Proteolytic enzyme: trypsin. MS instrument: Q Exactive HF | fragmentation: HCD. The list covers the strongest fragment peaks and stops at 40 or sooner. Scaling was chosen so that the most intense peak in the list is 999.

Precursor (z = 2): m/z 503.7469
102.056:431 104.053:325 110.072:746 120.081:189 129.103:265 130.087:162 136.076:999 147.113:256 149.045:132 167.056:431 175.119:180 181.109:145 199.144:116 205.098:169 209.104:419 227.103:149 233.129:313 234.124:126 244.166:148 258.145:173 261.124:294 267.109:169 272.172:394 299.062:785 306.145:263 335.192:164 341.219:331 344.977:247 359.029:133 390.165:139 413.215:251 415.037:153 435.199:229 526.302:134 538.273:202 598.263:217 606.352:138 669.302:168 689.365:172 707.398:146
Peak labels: y1 175.119 | y2 272.172 | y4 538.273 | y4-17(2+) 261.124 | imm. E 102.056 | imm. M 104.053 | imm. H 110.072
Top candidate: LSMHHEPR - tentative, 40%
Neutral mass: 1005.479 Da